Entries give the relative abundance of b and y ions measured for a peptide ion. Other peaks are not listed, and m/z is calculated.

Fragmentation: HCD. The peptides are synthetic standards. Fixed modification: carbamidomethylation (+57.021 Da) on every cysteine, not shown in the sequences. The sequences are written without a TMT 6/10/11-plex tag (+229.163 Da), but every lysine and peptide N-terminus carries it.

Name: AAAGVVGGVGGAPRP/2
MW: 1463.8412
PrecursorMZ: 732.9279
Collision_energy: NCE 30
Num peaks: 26
116.071 3 y1
301.207 87 b1
369.224 24 y3
372.244 78 b2
440.262 4 y4
443.282 72 b3
497.283 5 y5
500.303 37 b4
554.305 16 y6
599.371 67 b5
653.373 4 y7
675.396 100 b14 2+
698.440 57 b6
710.394 12 y8
755.461 15 b7
767.416 58 y9
812.483 16 b8
866.484 51 y10
911.551 15 b9
965.553 10 y11
968.573 6 b10
1022.574 43 y12
1025.594 9 b11
1093.611 37 y13
1096.631 37 b12
1164.648 47 y14

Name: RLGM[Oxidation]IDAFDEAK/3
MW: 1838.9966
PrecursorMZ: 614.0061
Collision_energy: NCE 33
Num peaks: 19
193.639 3 b1 2+
352.210 4 b4 2+
376.276 45 y1
386.271 1 b1
408.752 1 b5 2+
447.313 66 y2
466.265 100 b6 2+
501.784 18 b7 2+
575.318 16 b8 2+
576.355 76 y3
632.831 45 b9 2+
691.382 76 y4
697.353 18 b10 2+
732.871 6 b11 2+
838.451 27 y5
909.488 57 y6
931.523 7 b6
1002.560 4 b7
1024.515 7 y7

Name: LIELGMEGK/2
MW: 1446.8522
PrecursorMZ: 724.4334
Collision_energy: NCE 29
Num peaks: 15
343.254 100 b1
376.276 12 y1
433.297 68 y2
456.338 71 b2
562.340 34 y3
585.381 91 b3
693.380 12 y4
698.465 72 b4
750.402 100 y5
755.486 29 b5
863.486 73 y6
886.527 23 b6
992.528 60 y7
1015.570 65 b7
1105.612 80 y8

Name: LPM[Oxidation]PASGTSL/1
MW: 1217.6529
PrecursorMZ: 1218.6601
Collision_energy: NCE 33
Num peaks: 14
219.134 2 y2
343.254 94 b1
440.307 16 b2
464.235 5 y5
535.272 2 y6
587.342 27 b3
632.325 100 y7
755.432 8 b5
779.360 2 y8
842.464 5 b6
876.413 34 y9
899.486 4 b7
1000.534 4 b8
1087.566 4 b9

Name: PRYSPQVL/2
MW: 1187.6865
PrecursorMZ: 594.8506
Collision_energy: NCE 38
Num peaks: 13
132.102 5 y1
231.170 8 y2
367.213 7 b4 2+
415.740 8 b5 2+
456.282 3 y4
479.769 100 b6 2+
483.324 1 b2
529.303 21 b7 2+
646.387 1 b3
733.419 5 b4
830.472 3 b5
958.531 26 b6
1057.599 2 b7

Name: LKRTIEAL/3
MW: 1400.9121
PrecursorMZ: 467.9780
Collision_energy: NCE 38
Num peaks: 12
132.102 100 y1
203.139 42 y2
332.182 2 y3
343.254 11 b1
350.760 27 b2 2+
428.810 9 b3 2+
479.334 13 b4 2+
530.340 18 y7 2+
535.876 11 b5 2+
600.397 78 b6 2+
635.916 16 b7 2+
702.414 2 y6

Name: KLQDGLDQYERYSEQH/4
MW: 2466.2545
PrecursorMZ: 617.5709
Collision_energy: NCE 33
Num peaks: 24
156.077 100 y1
284.135 4 y2
294.218 6 b1 2+
350.760 4 b2 2+
410.191 2 y6 2+
413.178 1 y3
414.789 9 b3 2+
472.302 32 b4 2+
500.210 2 y4
500.813 12 b5 2+
557.355 9 b6 2+
587.428 2 b1
602.337 9 b11 3+
614.869 46 b7 2+
620.273 5 y9 2+
656.691 2 b12 3+
663.273 2 y5
678.898 12 b8 2+
685.702 7 b13 3+
728.716 44 b14 3+
760.430 3 b9 2+
771.402 42 b15 3+
824.951 4 b10 2+
1092.571 4 b14 2+

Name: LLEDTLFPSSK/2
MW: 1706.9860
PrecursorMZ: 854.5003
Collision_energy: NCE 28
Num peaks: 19
343.254 30 b1
376.276 12 y1
456.338 22 b2
463.308 8 y2
550.340 4 y3
585.381 23 b3
647.393 100 y4
700.408 54 b4
794.461 40 y5
801.456 17 b5
907.545 12 y6
914.540 38 b6
1008.593 33 y7
1061.608 51 b7
1123.620 11 y8
1245.693 2 b9
1252.662 11 y9
1332.725 2 b10
1365.746 13 y10